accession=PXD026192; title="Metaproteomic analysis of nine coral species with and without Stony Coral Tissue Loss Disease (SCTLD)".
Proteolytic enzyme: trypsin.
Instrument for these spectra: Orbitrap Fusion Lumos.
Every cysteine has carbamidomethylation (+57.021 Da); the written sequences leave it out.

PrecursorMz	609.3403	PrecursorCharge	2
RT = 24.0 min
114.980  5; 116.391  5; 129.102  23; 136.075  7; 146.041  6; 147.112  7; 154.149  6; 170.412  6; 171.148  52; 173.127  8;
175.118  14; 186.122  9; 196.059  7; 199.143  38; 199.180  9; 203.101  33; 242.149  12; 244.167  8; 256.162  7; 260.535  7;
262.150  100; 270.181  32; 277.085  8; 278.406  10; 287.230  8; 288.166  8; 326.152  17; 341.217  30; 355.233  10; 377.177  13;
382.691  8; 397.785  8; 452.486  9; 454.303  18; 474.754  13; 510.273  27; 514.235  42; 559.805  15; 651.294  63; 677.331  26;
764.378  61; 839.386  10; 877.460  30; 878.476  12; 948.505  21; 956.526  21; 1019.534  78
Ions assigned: {"175.118": "y1 +R", "262.150": "y2 +S", "377.177": "y3 +D", "514.235": "y4 +H", "651.294": "y5 +H", "326.152": "y5²⁺", "764.378": "y6 +L", "382.691": "y6²⁺", "877.460": "y7 +L", "948.505": "y8 +A", "474.754": "y8²⁺", "1019.534": "y9 +A", "510.273": "y9²⁺", "559.805": "y10²⁺ +V", "199.143": "b2 +VV", "270.181": "b3 +A", "341.217": "b4 +A", "454.303": "b5 +L", "956.526": "b9", "171.148": "a2", "242.149": "internal VAA", "355.233": "internal VAAL"}
Candidates, best first:
1. VVAALLHHDSR: secure, 99%
Modified residues: none | Monoisotopic mass: 1216.6677 Da | Mass error: -1.3 ppm | Matched intensity: 74% | Bond coverage: 10 of 10 | Residues the ladder does not order: none